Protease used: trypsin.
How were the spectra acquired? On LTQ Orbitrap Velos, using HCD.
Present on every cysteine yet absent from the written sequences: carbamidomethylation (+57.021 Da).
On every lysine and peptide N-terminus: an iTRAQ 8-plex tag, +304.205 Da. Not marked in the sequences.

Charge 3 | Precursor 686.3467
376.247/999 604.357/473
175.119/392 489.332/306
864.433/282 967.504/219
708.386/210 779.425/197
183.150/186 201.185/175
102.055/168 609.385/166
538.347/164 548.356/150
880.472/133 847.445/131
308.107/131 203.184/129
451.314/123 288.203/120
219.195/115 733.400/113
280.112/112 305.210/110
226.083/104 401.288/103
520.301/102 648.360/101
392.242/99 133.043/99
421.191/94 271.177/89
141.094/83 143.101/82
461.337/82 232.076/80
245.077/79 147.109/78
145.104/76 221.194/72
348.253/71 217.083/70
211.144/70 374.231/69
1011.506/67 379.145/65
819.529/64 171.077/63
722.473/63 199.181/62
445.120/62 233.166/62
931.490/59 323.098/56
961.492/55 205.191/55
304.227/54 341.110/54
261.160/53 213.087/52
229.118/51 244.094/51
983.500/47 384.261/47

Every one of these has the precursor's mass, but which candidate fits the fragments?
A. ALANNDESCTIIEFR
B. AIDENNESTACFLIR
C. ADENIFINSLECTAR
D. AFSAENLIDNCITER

Option: B; peptide: AIDENNESTACFLIR.

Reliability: near certain, 99%
Labelled peaks: imm. E at 102.06, imm. C(cam) at 133.04, y1 at 175.12, internal-ES at 217.08, internal-EN-18 at 226.08, internal-ID at 229.12, internal-AC at 232.08, internal-FL-28 at 233.17, internal-EN at 244.09, internal-DE at 245.08, internal-FL at 261.16, y2-17 at 271.18, internal-CF-28 at 280.11, y2 at 288.20, intact tag at 305.21, internal-CF at 308.11, a1 at 348.25, b1 at 376.25, internal-ACF at 379.15, y3-17 at 384.26, y3 at 401.29, internal-CFL at 421.19, a2 at 461.34, b2 at 489.33, y4 at 548.36, b3 at 604.36, y5 at 708.39, b4 at 733.40, y6 at 779.43, b5 at 847.45, y7 at 880.47, b6 at 961.49, y8 at 967.50